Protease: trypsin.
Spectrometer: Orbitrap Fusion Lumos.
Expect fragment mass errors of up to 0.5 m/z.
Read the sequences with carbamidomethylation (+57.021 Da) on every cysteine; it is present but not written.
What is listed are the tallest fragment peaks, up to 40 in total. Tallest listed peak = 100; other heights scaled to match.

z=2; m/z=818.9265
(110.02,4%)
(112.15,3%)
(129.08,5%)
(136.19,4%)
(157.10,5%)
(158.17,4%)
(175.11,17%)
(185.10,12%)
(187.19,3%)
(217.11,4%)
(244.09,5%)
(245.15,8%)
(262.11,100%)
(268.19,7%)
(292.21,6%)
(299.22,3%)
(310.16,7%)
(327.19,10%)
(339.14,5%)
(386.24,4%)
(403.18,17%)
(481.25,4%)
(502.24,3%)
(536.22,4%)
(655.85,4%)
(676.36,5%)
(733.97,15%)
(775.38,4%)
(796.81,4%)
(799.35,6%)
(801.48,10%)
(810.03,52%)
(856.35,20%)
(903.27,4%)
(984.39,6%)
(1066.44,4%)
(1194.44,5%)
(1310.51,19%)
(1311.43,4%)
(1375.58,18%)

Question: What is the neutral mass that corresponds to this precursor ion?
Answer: 1635.838 Da, the result of (m/z minus 1.00728) times 2.

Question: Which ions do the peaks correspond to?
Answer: {"y1": 175.11, "y3": 403.18, "y4": 502.24, "y7": 799.35, "y8": 856.35, "y9": 984.39, "y11": 1194.44, "b2": 185.10, "b3": 299.22, "b4": 386.24, "prec-H2O^2": 810.03}

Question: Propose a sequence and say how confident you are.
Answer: LANSGPLQGPEAVPMR
Match probability: 99%

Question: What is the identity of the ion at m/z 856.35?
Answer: m/z 856.35 is identified as y8, representing the last 8 residues (GPEAVPMR), charge 1+.

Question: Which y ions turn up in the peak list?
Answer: y1, y3, y4, y7, y8, y9 and y11.

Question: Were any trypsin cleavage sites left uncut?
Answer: No, none.

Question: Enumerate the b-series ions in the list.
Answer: b2, b3 and b4.